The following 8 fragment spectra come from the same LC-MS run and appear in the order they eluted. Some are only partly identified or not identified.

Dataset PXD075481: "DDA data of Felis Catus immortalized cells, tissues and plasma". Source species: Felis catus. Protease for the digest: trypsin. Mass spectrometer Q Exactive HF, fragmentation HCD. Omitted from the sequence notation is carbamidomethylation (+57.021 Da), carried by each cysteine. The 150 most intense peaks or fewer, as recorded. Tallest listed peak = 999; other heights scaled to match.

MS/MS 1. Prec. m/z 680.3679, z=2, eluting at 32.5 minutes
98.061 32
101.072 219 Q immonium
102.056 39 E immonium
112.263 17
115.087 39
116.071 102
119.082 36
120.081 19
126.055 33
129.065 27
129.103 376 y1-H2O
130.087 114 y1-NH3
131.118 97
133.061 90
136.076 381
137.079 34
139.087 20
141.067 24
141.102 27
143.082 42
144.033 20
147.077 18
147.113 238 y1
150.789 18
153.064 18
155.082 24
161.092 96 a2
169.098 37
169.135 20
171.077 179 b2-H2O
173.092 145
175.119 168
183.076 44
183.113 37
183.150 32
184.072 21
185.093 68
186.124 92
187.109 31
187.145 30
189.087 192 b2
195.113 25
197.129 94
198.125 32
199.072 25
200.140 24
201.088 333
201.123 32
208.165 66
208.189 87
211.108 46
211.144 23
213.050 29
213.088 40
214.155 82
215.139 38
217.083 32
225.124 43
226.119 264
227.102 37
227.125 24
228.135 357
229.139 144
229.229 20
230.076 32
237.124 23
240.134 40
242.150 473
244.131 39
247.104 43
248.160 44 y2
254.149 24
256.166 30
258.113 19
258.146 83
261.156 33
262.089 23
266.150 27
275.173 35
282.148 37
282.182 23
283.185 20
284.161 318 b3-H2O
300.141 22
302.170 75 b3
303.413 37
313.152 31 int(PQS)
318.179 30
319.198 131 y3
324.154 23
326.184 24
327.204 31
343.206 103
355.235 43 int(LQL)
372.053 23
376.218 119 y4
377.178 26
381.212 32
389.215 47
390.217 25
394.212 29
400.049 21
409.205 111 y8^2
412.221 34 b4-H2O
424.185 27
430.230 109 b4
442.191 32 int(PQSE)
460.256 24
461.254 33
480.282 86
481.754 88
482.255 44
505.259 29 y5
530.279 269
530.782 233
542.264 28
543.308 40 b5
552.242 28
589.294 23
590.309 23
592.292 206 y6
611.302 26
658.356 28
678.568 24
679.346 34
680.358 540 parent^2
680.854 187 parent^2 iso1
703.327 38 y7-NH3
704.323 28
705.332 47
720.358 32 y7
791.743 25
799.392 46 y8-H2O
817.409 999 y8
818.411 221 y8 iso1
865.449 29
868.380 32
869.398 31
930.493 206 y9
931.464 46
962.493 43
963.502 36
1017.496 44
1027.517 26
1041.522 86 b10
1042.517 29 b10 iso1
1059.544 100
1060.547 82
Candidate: STLQLPQSEGATK
How sure: 99%
Molecular formula: C57H98N16O22 | Order taken from the database: S1-T2

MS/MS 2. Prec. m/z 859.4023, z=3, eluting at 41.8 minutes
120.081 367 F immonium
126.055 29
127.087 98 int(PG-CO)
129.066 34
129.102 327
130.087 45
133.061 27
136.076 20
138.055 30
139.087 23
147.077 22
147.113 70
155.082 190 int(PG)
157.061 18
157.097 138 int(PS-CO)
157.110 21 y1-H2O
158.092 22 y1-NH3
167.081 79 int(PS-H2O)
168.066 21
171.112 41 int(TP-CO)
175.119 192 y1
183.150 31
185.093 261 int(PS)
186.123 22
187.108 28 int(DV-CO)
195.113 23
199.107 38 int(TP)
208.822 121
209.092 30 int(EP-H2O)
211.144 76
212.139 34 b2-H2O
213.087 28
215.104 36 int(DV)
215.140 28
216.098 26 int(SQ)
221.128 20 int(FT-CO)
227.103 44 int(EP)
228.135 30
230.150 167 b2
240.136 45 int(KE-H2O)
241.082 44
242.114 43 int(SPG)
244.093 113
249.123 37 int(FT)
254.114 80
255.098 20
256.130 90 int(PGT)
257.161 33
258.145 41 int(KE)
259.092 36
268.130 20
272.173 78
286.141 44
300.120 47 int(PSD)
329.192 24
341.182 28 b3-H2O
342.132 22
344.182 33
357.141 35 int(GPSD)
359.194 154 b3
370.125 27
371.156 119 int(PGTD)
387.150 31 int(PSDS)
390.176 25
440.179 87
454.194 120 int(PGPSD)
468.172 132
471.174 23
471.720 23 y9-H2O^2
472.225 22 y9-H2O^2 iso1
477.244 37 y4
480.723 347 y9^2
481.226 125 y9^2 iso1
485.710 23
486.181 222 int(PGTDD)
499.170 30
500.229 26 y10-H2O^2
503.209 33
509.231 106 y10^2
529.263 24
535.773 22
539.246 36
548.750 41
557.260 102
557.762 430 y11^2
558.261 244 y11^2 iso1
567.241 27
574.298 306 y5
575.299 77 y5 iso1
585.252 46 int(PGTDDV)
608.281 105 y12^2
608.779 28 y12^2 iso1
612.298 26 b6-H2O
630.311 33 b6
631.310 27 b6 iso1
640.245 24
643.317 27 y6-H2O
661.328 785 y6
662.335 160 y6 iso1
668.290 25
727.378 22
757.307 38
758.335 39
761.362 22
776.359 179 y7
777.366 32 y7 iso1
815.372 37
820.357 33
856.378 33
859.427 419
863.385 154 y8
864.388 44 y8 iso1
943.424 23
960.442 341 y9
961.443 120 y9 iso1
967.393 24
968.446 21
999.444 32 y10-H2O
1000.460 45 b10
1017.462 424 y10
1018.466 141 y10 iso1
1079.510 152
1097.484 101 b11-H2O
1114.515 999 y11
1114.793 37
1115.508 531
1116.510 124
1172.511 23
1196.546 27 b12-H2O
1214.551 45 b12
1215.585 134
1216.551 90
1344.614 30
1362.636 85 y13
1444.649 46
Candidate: TKEPSSPGTDDVFTPGPSDSPSSQR
How sure: 99%
Molecular formula: C107H166N30O44 | Order taken from the database: T1-K2, P4-S6, P7-D10, D11-V12, S22-Q24

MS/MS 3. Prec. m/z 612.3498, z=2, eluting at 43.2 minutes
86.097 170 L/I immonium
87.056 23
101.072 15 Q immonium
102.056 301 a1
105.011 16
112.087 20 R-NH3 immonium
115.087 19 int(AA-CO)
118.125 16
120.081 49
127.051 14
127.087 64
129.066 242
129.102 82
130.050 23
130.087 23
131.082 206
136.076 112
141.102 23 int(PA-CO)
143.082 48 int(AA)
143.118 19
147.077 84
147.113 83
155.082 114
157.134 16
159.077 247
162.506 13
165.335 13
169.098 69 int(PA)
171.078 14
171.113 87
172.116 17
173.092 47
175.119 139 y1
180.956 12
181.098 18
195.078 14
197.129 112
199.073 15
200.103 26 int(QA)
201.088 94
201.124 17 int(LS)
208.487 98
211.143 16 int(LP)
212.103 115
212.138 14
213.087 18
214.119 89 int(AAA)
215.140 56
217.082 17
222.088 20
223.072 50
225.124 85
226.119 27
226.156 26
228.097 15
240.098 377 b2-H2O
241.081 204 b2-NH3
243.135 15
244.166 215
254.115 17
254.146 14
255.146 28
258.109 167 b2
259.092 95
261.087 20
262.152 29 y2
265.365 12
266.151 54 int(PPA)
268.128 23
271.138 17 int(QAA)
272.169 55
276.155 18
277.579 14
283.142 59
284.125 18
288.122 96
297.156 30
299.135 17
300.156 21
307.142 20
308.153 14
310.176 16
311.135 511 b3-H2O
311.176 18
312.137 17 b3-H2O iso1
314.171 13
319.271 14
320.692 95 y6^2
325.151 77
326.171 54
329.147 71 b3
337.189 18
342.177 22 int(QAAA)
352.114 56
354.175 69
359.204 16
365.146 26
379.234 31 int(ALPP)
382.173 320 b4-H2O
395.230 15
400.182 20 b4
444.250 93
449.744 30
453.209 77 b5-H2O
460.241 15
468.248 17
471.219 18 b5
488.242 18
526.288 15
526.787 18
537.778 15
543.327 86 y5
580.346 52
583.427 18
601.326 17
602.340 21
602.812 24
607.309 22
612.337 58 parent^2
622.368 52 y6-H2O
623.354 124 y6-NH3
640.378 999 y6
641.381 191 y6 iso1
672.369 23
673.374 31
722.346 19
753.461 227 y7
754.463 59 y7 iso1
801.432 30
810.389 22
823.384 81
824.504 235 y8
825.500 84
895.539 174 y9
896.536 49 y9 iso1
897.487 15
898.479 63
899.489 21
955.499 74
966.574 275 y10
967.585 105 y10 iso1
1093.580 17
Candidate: EQAAALPPALSR
How sure: 99%
Molecular formula: C53H90N16O17 | Order taken from the database: E1-Q2, P8-L10

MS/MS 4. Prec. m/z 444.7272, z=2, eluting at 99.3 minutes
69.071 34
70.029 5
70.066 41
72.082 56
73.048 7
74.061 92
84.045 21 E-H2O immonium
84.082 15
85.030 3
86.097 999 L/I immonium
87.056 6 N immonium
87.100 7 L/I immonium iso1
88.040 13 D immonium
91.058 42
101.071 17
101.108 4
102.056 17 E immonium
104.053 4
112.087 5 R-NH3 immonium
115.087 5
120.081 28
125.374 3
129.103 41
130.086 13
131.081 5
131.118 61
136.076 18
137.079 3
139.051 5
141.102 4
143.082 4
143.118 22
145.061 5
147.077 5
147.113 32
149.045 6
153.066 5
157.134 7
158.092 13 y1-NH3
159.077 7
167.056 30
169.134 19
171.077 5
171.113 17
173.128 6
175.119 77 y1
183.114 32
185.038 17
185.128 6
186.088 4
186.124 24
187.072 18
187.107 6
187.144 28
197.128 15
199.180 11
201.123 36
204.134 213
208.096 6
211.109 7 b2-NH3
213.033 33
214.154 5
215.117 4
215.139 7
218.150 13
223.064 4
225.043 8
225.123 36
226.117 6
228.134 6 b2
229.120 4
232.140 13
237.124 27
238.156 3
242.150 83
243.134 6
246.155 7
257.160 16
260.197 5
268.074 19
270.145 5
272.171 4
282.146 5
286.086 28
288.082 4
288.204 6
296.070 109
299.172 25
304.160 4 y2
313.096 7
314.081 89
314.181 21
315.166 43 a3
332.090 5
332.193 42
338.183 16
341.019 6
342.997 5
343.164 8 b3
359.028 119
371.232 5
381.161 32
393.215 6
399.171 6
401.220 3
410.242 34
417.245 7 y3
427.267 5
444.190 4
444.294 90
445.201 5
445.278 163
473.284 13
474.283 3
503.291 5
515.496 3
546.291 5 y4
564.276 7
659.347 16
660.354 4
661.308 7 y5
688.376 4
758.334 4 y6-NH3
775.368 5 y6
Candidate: INDEIER
How sure: 35%
Could also be: none of these (prob. 65%)

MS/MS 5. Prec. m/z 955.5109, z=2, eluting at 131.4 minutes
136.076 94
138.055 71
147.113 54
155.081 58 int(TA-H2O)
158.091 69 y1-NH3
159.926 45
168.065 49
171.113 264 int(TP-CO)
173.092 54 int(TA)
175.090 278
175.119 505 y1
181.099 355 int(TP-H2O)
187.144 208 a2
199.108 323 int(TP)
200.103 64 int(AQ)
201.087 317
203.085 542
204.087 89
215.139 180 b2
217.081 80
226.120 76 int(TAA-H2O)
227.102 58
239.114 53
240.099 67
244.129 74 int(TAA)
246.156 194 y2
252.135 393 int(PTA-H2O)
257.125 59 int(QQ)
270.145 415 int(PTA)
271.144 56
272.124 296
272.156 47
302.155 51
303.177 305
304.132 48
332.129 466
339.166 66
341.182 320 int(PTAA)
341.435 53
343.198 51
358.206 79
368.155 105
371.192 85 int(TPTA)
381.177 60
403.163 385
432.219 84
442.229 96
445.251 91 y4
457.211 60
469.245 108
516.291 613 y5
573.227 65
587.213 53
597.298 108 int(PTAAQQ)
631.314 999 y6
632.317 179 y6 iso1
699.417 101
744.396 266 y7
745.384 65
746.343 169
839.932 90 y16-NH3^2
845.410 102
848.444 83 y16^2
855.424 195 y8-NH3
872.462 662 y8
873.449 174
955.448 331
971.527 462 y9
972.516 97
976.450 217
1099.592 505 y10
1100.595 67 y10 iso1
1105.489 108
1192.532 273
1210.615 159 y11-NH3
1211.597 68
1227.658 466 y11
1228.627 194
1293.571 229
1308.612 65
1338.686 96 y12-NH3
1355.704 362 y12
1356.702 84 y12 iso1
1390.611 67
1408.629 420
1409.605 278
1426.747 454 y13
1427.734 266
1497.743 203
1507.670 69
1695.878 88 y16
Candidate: ITPTAAQQQVQLDAQAAR
How sure: 99%
Molecular formula: C80H136N26O28 | Order taken from the database: I1-T2, P3-A5, Q15-A16

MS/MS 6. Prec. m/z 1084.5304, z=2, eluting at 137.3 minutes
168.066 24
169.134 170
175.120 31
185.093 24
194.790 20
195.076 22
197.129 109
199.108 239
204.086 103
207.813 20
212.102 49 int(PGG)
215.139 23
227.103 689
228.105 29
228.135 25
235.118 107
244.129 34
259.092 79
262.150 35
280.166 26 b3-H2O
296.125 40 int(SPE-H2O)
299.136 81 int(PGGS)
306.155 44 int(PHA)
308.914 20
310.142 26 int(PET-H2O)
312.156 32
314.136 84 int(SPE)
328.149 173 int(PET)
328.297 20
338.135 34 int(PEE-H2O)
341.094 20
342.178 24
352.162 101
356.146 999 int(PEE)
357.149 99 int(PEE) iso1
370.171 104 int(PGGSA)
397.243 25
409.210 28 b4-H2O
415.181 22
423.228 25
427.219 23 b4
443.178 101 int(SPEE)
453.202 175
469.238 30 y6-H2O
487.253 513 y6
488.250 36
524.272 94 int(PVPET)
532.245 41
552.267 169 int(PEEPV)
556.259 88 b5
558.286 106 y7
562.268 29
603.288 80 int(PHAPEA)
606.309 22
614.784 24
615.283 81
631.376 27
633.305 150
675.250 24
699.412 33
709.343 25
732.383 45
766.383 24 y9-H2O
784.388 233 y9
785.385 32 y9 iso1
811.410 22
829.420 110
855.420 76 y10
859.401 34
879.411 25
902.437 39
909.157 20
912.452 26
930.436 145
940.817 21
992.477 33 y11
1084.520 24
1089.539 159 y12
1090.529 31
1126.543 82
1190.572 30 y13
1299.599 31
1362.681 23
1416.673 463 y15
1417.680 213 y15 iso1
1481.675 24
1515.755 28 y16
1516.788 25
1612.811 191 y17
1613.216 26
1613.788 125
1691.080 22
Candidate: LSPEEPVPETPHAPEAPGGSAV
How sure: 99%
Molecular formula: C95H146N24O34 | Order taken from the database: L1-E4, P8-E9, P14-E15, P17-V22

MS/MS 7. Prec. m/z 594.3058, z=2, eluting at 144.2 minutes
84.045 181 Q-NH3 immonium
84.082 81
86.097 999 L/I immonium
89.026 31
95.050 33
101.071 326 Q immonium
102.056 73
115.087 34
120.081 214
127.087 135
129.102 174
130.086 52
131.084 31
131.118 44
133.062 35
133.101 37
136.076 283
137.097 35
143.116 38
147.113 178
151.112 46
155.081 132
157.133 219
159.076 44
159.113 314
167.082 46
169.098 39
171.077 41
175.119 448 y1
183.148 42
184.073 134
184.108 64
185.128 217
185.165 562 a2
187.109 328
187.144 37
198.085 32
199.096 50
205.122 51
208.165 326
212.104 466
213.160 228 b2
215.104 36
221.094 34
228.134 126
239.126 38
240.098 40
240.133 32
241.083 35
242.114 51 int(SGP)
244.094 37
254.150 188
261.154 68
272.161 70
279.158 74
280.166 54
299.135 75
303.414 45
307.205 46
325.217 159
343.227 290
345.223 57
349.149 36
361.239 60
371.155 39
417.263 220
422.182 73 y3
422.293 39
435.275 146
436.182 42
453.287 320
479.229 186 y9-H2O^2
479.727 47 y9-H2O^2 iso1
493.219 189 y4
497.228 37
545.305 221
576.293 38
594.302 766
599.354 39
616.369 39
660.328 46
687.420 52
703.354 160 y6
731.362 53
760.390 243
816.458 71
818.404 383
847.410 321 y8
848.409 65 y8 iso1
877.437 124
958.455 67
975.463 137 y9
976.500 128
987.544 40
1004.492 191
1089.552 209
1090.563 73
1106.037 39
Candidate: LVQSGPLASCR
How sure: 90%
Molecular formula: C49H86N16O16S | Order taken from the database: L1-V2, S4-G5, P6-L7, S9-C10
Looks chimeric with: LASVSADAEVAR [z=2] - b2 at 185.128; b3 at 272.161; y3 at 345.223; y5 at 545.305; y6 at 660.328; y8 at 818.404

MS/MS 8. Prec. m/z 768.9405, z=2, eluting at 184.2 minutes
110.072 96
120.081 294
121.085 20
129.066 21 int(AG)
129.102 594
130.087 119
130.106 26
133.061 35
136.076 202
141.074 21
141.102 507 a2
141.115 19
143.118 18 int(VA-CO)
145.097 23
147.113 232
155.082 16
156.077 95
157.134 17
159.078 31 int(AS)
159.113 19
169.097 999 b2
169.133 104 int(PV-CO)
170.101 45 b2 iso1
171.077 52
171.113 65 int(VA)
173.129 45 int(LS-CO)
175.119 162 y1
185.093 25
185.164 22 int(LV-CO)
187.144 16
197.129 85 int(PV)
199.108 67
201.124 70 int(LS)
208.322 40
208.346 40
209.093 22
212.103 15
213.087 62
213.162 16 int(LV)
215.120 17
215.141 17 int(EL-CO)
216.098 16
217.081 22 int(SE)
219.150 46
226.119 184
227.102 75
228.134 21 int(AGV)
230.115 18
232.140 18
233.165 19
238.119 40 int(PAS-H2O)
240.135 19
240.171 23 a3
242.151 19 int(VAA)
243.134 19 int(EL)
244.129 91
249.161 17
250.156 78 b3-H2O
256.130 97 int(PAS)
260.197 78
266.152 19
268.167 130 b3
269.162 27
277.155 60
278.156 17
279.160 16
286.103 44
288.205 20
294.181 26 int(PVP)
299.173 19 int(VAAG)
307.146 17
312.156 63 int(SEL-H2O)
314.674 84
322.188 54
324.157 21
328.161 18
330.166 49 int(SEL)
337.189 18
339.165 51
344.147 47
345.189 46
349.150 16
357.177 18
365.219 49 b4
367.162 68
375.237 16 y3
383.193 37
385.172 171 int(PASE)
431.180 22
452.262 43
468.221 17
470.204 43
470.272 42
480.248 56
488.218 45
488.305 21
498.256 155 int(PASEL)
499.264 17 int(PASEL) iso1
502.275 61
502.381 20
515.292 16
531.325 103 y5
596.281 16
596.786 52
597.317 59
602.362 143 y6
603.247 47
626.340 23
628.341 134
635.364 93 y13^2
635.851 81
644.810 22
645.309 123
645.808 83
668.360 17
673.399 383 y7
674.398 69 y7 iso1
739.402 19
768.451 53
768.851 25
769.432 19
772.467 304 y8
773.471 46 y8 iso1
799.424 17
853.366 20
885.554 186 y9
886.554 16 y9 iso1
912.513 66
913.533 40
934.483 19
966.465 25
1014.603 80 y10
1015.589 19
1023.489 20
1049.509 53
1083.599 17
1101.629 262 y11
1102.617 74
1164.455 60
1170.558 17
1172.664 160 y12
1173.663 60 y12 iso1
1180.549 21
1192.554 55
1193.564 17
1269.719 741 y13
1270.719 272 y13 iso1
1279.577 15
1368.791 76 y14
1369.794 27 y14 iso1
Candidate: APVPASELVAAGVLSR
How sure: 99%
Molecular formula: C68H117N19O21 | Order taken from the database: A1-P2, G12-V13, L14-S15